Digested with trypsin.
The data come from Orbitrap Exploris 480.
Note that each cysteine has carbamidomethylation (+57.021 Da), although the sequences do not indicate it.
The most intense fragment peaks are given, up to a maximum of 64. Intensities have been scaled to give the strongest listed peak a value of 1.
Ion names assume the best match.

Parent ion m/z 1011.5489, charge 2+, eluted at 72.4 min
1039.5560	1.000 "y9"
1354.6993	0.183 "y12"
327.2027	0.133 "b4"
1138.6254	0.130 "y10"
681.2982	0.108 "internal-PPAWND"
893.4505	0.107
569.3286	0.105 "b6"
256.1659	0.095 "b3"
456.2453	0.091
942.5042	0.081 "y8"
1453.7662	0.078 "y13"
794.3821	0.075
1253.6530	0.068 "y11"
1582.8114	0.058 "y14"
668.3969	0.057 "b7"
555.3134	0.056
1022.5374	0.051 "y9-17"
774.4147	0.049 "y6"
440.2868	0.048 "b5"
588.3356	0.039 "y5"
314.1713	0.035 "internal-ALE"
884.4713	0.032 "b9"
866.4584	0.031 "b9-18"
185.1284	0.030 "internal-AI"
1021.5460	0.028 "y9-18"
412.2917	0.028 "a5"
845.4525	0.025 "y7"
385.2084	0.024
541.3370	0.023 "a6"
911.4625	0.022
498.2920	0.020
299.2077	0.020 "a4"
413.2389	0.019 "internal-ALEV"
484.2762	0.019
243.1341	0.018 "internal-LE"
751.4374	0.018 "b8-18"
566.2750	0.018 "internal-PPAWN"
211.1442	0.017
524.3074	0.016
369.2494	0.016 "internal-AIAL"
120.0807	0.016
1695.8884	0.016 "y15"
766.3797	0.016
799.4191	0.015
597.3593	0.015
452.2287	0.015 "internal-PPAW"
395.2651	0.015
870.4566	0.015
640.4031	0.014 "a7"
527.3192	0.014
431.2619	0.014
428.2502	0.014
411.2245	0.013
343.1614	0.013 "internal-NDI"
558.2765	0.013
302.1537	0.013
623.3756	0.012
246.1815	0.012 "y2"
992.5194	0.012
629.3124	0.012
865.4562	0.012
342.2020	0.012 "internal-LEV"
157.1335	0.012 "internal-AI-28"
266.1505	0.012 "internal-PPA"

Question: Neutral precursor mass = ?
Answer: It comes to 2021.083 Da, via (m/z − 1.00728) × 2.

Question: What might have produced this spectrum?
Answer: AAIALEVTDVPPAWNDIVK (prob. 99%)

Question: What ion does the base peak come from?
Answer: At m/z 1039.5560 the ion is y9, which denotes the last 9 residues (PPAWNDIVK), charge 1+.